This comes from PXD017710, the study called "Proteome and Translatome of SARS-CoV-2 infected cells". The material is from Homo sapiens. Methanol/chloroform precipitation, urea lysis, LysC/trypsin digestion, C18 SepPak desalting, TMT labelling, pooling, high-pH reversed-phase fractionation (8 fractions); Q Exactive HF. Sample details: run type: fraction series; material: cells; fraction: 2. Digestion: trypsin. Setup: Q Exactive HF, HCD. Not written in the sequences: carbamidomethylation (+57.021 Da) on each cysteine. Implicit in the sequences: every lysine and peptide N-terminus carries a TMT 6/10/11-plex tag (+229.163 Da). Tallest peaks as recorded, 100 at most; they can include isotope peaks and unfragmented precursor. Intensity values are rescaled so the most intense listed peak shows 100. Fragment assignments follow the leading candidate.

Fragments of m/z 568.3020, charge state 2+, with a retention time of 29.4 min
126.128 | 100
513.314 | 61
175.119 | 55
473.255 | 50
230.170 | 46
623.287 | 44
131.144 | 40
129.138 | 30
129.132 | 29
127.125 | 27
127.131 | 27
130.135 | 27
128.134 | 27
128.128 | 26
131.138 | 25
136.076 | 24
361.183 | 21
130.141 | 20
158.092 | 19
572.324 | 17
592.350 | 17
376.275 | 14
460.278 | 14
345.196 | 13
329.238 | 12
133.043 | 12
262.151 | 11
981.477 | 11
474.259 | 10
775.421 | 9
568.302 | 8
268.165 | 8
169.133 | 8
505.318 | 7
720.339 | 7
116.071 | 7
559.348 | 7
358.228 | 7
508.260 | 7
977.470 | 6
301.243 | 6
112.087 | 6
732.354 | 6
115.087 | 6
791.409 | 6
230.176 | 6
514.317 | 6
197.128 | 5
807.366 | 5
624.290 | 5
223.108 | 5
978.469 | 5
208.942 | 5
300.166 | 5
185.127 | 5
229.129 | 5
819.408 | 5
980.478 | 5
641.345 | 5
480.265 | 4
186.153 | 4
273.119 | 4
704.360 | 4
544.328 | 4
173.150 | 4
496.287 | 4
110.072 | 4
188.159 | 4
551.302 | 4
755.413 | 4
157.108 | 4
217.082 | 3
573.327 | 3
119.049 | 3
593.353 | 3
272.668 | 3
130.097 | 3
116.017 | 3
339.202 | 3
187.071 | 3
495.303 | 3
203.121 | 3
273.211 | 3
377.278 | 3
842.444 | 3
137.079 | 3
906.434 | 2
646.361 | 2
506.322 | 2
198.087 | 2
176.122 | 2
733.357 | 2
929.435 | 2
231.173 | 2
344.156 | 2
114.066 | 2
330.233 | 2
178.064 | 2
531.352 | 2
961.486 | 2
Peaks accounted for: imm R-NH3 = 112.09, reporter ion = 126.13, reporter ion = 127.13, reporter ion = 127.13, reporter ion = 128.13, reporter ion = 128.13, reporter ion = 129.13, reporter ion = 129.14, reporter ion = 130.14, reporter ion = 130.14, reporter ion = 131.14, reporter ion = 131.14, y1-H2O = 157.11, y1-NH3 = 158.09, y1 = 175.12, y1 isotope = 176.12, tag ion = 230.17, tag ion isotope = 231.17, y2-NH3 = 273.12, a1 = 301.24, b1 = 329.24, y3-NH3 = 344.16, y3 = 361.18, b2 = 460.28, a3 = 531.35, b3 = 559.35, precursor^2 = 568.30, b5 = 775.42, y7 = 807.37, b7 = 961.49
Best candidate: VMVTDADR [0.95]
Mods: only the fixed ones | Precursor error: -1.0 ppm | Explained intensity: 53% | Backbone bonds with an ion: 5 of 7 | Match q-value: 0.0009 | Measured neutral mass: 1134.589 Da
Probably co-isolated: DYDPVAAR (2+, m/z 568.30): b2 = 508.26, y5 = 513.31, b3 = 623.29, b4 = 720.34, y7 = 791.41, b5 = 819.41